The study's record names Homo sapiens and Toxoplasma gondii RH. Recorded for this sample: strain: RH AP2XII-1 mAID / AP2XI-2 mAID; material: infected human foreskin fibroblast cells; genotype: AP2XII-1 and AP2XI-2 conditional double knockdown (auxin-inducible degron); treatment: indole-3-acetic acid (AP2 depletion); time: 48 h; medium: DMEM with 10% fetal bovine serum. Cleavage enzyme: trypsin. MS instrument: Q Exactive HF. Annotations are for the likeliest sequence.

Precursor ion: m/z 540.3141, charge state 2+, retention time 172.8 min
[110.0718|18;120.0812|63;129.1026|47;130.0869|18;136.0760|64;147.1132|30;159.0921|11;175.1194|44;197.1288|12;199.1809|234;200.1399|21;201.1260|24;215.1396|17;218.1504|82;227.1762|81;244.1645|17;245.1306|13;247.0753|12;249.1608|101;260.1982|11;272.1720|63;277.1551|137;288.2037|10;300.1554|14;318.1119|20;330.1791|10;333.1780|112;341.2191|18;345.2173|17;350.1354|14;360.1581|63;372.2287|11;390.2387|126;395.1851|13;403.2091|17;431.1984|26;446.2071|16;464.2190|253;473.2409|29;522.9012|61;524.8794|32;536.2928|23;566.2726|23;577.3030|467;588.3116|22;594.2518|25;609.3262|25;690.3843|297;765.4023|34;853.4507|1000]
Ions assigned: 853.4507 y7, 577.3030 y5, 690.3843 y6, 464.2190 y4, 199.1809 a2, 277.1551 internal-IY, 390.2387 b3, 333.1780 y3, 249.1608 internal-IY-CO, 218.1504 y2, 227.1762 b2, 136.0760 Y immonium, 360.1581 internal-LMD, 129.1026 y1-H2O, 147.1132 y1, 473.2409 internal-LLMD, 431.1984 internal-LMDA, 201.1260 y2-NH3, 200.1399 y2-H2O, 318.1119 internal-MDA, 130.0869 y1-NH3, 446.2071 y4-H2O, 245.1306 internal-LM, 247.0753 internal-MD, 372.2287 b3-H2O
Proposed sequence: LIYLLMDAK
Match probability: 99%
Not ruled out: n/a
Mods: none | Molecular formula: C51H86N10O13S | Calculated monoisotopic mass: 1078.6097 Da | Explained intensity: 84% | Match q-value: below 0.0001 | From protein: Adenylosuccinate lyase, putative (BN1205_028510, B6KRK8) | Residues: 272-280 | Neutral mass: 1078.614 Da | Order not fixed by the main ion series: none